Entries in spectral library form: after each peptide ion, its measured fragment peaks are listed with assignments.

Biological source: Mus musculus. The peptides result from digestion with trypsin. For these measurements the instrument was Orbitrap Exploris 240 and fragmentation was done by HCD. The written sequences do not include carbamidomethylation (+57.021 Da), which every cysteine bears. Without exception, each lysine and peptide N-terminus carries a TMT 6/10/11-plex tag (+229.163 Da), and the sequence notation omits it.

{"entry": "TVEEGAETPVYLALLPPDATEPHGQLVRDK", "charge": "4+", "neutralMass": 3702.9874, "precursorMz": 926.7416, "productMz": [136.074, 169.131, 197.125, 213.084, 227.099, 230.166, 249.156, 277.150, 284.119, 310.135, 332.192, 348.186, 360.186, 376.270, 381.171, 408.712, 473.232, 473.268, 482.217, 489.353, 509.758, 514.750, 523.756, 544.304, 559.319, 563.276, 572.283, 583.264, 593.246, 597.980, 611.257, 612.810, 621.815, 630.331, 639.867, 647.392, 688.359, 694.336, 703.345, 745.381, 754.908, 759.886, 790.428, 816.417, 847.941, 896.466, 935.987, 936.484, 944.991, 946.453, 1001.536, 1002.471, 1028.492, 1029.613, 1044.619, 1046.502, 1242.620, 1261.696, 1278.726, 1405.681, 1513.714, 1589.794, 1731.854, 1791.927], "i": [0.28, 0.16, 0.17, 0.06, 0.04, 0.12, 0.04, 0.07, 0.04, 0.06, 0.05, 0.04, 0.16, 0.23, 0.05, 0.06, 0.08, 0.04, 0.04, 0.07, 0.04, 0.23, 0.22, 0.04, 0.06, 0.21, 0.04, 0.05, 0.04, 0.05, 0.12, 0.08, 0.20, 0.20, 0.36, 0.04, 0.09, 0.04, 0.15, 0.12, 0.05, 0.04, 0.30, 0.20, 0.14, 0.31, 0.07, 0.12, 1.00, 0.10, 0.06, 0.06, 0.28, 0.04, 0.08, 0.76, 0.33, 0.05, 0.28, 0.09, 0.06, 0.04, 0.05, 0.05], "ion": ["imm Y", "int(PV-28)", "int(PV)", "int(PD)", "int(EP)", "tag ion", "int(YL-28)", "int(YL)", "int(PDA)", "int(PPD)", "", "int(YLA)", "int(PVY)", "y1", "int(PPDA)", "", "", "int(PVYL)", "int(PPDAT)", "", "", "", "", "int(PVYLA)", "b3", "", "", "", "", "y14^3", "int(PPDATE)", "", "", "y15^3", "y9^2", "y3", "b4", "", "", "b5", "y11^2", "", "y12^2", "b6", "y13^2", "y14^2", "y15-18^2", "y15-17^2", "y15^2", "", "y16^2", "", "b8-18", "", "y7", "b8", "b10", "y9-17", "y9", "b11", "", "b13", "", "y14"]}
Match confidence: 99%

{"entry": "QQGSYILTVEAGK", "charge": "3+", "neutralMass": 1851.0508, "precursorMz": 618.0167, "productMz": [110.070, 120.079, 136.074, 155.079, 173.126, 173.147, 176.157, 183.074, 197.125, 199.177, 201.120, 215.136, 229.115, 230.166, 248.177, 249.156, 272.154, 298.152, 301.673, 306.664, 310.208, 315.670, 358.223, 374.198, 376.270, 388.195, 433.291, 436.212, 442.317, 473.322, 486.280, 504.327, 505.309, 528.271, 543.300, 555.399, 556.287, 561.308, 600.381, 602.336, 612.321, 615.358, 630.331, 633.367, 661.397, 684.438, 732.433, 734.359, 747.385, 765.397, 772.355, 775.381, 792.390, 793.391, 833.479, 878.479, 906.473, 946.559, 992.433, 1019.555, 1102.591, 1120.603, 1121.480, 1121.585], "i": [0.16, 0.06, 0.39, 0.02, 0.12, 0.02, 0.02, 0.02, 0.06, 0.02, 0.10, 0.04, 0.04, 0.25, 0.06, 0.02, 0.02, 0.02, 0.02, 0.06, 0.05, 0.03, 0.06, 0.02, 0.23, 0.04, 0.53, 0.05, 0.02, 0.06, 0.06, 0.48, 0.06, 0.03, 0.08, 0.02, 0.02, 0.02, 0.02, 0.06, 0.21, 0.09, 0.45, 0.50, 0.02, 0.02, 0.13, 0.05, 0.02, 0.23, 0.06, 0.09, 0.02, 1.00, 0.12, 0.08, 0.51, 0.02, 0.02, 0.11, 0.15, 0.02, 0.03, 0.02], "ion": ["", "", "imm Y", "", "int(TV-28)", "", "", "", "int(LT-18)", "", "int(TV)", "int(LT)", "int(VE)", "tag ion", "", "", "", "", "", "", "", "", "b1", "", "y1", "", "y2", "", "", "", "b2", "y3", "", "", "b3", "", "", "", "", "a4", "b4-18", "y4-18", "b4", "y4", "", "", "y5", "", "", "a5", "", "b5-18", "", "b5", "y6", "a6", "b6", "y7", "", "b7", "b8-18", "b8", "", ""]}
Match confidence: 99%

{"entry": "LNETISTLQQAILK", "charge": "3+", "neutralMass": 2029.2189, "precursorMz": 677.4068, "productMz": [120.079, 146.090, 155.079, 157.131, 171.074, 172.106, 187.141, 200.100, 215.136, 230.166, 239.110, 240.094, 242.146, 257.120, 284.156, 310.146, 311.130, 313.182, 321.190, 328.156, 335.187, 343.248, 344.192, 376.270, 391.728, 392.262, 400.734, 426.238, 435.243, 457.291, 476.761, 485.767, 489.352, 558.336, 579.289, 586.330, 602.434, 643.350, 650.324, 659.382, 669.366, 673.470, 687.375, 772.463, 778.380, 782.447, 784.499, 800.458, 801.526, 859.494, 869.478, 887.488, 912.557, 926.496, 929.582, 944.505, 952.514, 960.540, 970.524, 988.534, 1073.622, 1083.606, 1101.616, 1229.673], "i": [0.04, 0.05, 0.03, 0.03, 0.05, 0.04, 0.09, 0.06, 0.05, 0.27, 0.07, 0.12, 0.11, 0.09, 0.07, 0.03, 0.07, 0.03, 0.04, 0.03, 0.13, 0.07, 0.10, 0.66, 0.09, 0.04, 0.04, 0.03, 0.09, 0.08, 0.05, 0.07, 1.00, 0.06, 0.05, 0.33, 0.63, 0.06, 0.04, 0.07, 0.26, 0.48, 0.81, 0.09, 0.05, 0.06, 0.10, 0.45, 0.19, 0.03, 0.27, 0.30, 0.07, 0.05, 0.08, 0.06, 0.09, 0.07, 0.50, 0.32, 0.04, 0.11, 0.15, 0.08], "ion": ["", "", "", "", "", "int(QA-28)", "int(TI-28)", "int(QA)", "int(TI)", "tag ion", "", "", "int(LQ)", "int(QQ)", "", "", "", "int(QAI)", "", "int(QQA)", "", "b1", "", "y1", "", "", "", "", "", "b2", "", "", "y2", "a3", "", "b3", "y3", "", "", "a4", "b4-18", "y4", "b4", "a5", "", "b5-18", "y5-17", "b5", "y5", "a6", "b6-18", "b6", "y6-17", "", "y6", "", "", "a7", "b7-18", "b7", "a8", "b8-18", "b8", "b9"]}
Match confidence: 99%

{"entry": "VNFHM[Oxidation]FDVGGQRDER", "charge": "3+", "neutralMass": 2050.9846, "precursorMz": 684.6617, "productMz": [110.070, 125.614, 136.074, 146.342, 165.074, 175.116, 185.089, 220.157, 228.103, 230.166, 235.105, 248.177, 269.962, 304.157, 329.234, 350.205, 364.203, 376.271, 399.171, 443.276, 458.726, 475.336, 517.487, 536.766, 562.345, 562.722, 590.341, 613.296, 642.906, 649.300, 649.367, 653.318, 663.994, 699.402, 727.394, 794.411, 796.464, 800.352, 911.489, 916.441, 1072.523, 1119.508], "i": [1.00, 0.10, 0.11, 0.10, 0.11, 0.25, 0.17, 0.08, 0.37, 0.62, 0.09, 0.39, 0.10, 0.67, 0.18, 0.23, 0.26, 0.26, 0.10, 0.25, 0.24, 0.10, 0.09, 0.11, 0.31, 0.10, 0.37, 0.11, 0.09, 0.11, 0.11, 0.10, 0.11, 0.21, 0.12, 0.10, 0.13, 0.16, 0.22, 0.12, 0.11, 0.11], "ion": ["imm H", "", "", "", "", "y1", "", "", "", "tag ion", "", "", "", "y2", "b1", "", "b4^2", "", "int(NFH)", "b2", "y8^2", "", "", "", "a3", "", "b3", "", "", "", "", "", "", "a4", "b4", "", "", "y7-17", "", "y8", "b7-64", ""]}
Match confidence: 99%

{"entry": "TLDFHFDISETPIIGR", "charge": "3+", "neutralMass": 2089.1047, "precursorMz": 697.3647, "productMz": [110.070, 112.085, 120.079, 158.090, 166.058, 175.116, 183.146, 211.141, 215.111, 228.103, 230.166, 232.137, 257.136, 263.098, 268.103, 285.130, 324.223, 328.193, 331.213, 345.219, 376.269, 382.145, 400.155, 408.228, 416.300, 422.225, 432.197, 444.295, 458.301, 461.322, 487.337, 495.759, 528.258, 538.326, 547.222, 553.271, 555.352, 558.319, 559.320, 595.816, 609.813, 612.373, 644.324, 653.830, 656.398, 678.391, 705.386, 706.385, 728.895, 729.400, 767.428, 785.438, 815.450, 828.444, 843.440, 872.468, 941.523, 967.541, 985.551, 1056.555, 1082.571, 1100.575, 1229.635, 1247.641], "i": [1.00, 0.02, 0.17, 0.02, 0.02, 0.08, 0.04, 0.06, 0.02, 0.03, 0.06, 0.03, 0.03, 0.02, 0.02, 0.10, 0.02, 0.04, 0.03, 0.02, 0.04, 0.02, 0.04, 0.08, 0.02, 0.15, 0.02, 0.06, 0.02, 0.02, 0.03, 0.02, 0.03, 0.06, 0.04, 0.30, 0.18, 0.03, 0.91, 0.02, 0.02, 0.05, 0.02, 0.02, 0.12, 0.12, 0.02, 0.64, 0.02, 0.03, 0.02, 0.07, 0.04, 0.02, 0.06, 0.27, 0.02, 0.03, 0.17, 0.02, 0.02, 0.19, 0.03, 0.13], "ion": ["imm H", "imm R-17", "imm F", "y1-17", "", "y1", "int(PI-28)", "int(PI)", "y2-17", "", "tag ion", "y2", "int(FH-28)", "int(DF)", "", "int(FH)", "int(PII)", "y3-17", "b1", "y3", "", "", "int(DFH)", "", "a2", "b5^2", "int(FHF)", "b2", "y4", "", "", "b6^2", "", "y5-17", "int(DFHF)", "b7^2", "y5", "", "b3", "", "b8^2", "", "b9-18^2", "", "y6", "a4", "", "b4", "", "", "y7-18", "y7", "a5", "", "b5", "y8", "", "y9-18", "y9", "", "y10-18", "y10", "y11-18", "y11"]}
Match confidence: 99%

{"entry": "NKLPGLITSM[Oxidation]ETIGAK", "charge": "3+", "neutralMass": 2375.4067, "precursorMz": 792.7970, "productMz": [120.079, 187.141, 228.106, 230.166, 248.176, 268.161, 337.236, 344.207, 351.234, 376.270, 393.778, 407.775, 447.306, 470.813, 484.811, 504.326, 527.354, 540.853, 541.352, 569.881, 583.896, 597.892, 617.409, 626.417, 634.420, 639.410, 648.416, 656.422, 657.421, 659.428, 673.465, 673.923, 677.932, 682.925, 691.930, 701.459, 717.452, 718.454, 724.445, 733.449, 756.938, 765.452, 771.464, 783.972, 786.546, 797.970, 800.432, 814.542, 829.481, 829.966, 839.488, 847.493, 904.514, 930.528, 968.610, 1017.559, 1053.699, 1078.135, 1081.697, 1100.602, 1118.605, 1194.779, 1231.692, 1498.846], "i": [0.05, 0.06, 0.06, 0.42, 0.05, 0.06, 0.08, 0.05, 0.10, 0.35, 0.16, 0.25, 0.16, 0.05, 0.51, 1.00, 0.67, 0.07, 0.86, 0.04, 0.16, 0.55, 0.40, 0.06, 0.05, 0.14, 0.29, 0.08, 0.10, 0.04, 0.07, 0.05, 0.10, 0.22, 0.26, 0.24, 0.04, 0.38, 0.10, 0.08, 0.05, 0.06, 0.07, 0.05, 0.12, 0.14, 0.05, 0.30, 0.10, 0.08, 0.05, 0.24, 0.07, 0.11, 0.10, 0.16, 0.10, 0.07, 0.20, 0.05, 0.21, 0.13, 0.06, 0.08], "ion": ["", "", "", "tag ion", "", "int(LPG)", "", "b1", "b2^2", "y1", "", "b3^2", "y2", "", "b5^2", "y3", "", "", "b6^2", "", "", "b7^2", "y4", "", "", "b8-18^2", "b8^2", "", "", "", "a2", "", "", "b9-18^2", "b9^2", "b2", "", "y5", "", "", "b10-17^2", "b10^2", "prec-64^3", "", "a3", "", "", "b3", "y6-18", "b11^2", "", "y6", "", "y7-64", "b5", "y8-64", "a6", "", "b6", "", "y9-64", "b7", "y10-64", "y13-64"]}
Match confidence: 99%